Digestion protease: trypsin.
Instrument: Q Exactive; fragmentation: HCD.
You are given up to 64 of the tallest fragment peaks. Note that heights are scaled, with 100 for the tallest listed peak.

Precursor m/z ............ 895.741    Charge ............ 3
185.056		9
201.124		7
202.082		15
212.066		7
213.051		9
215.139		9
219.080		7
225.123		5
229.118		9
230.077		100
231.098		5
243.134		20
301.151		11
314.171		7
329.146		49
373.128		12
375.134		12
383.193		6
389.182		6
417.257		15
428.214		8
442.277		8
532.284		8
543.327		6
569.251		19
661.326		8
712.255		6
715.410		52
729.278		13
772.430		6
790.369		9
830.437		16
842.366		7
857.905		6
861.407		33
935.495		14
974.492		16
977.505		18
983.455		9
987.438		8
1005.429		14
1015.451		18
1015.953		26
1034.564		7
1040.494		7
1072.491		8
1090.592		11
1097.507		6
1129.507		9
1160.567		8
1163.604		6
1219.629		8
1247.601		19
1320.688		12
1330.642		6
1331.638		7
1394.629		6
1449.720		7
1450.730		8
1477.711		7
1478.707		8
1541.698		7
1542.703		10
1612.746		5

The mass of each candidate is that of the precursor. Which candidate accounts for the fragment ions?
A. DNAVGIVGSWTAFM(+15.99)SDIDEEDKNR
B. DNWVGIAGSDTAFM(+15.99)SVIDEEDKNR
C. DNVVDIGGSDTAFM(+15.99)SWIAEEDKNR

C

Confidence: 0.99
Ion assignments:
* 201.124 = internal DI-CO
* 202.082 = a2+
* 212.066 = b2-H2O+
* 213.051 = b2-NH3+
* 229.118 = internal DI
* 230.077 = b2+
* 301.151 = a3+
* 314.171 = internal VVD
* 329.146 = b3+
* 417.257 = y3+
* 428.214 = b4+
* 532.284 = y4+
* 661.326 = y5+
* 790.369 = y6+
* 861.407 = y7+
* 974.492 = y8+
* 983.455 = y18-CH4SO++
* 1015.451 = y18++
* 1015.953 = y18++ 13C
* 1097.507 = y20-CH4SO++
* 1129.507 = y20++
* 1160.567 = y9+
* 1247.601 = y10+
* 1330.642 = y11-CH4SO+
* 1331.638 = y11-CH4SO+ 13C
* 1394.629 = y11+
* 1477.711 = y12-CH4SO+
* 1478.707 = y12-CH4SO+ 13C
* 1541.698 = y12+
* 1542.703 = y12+ 13C
* 1612.746 = y13+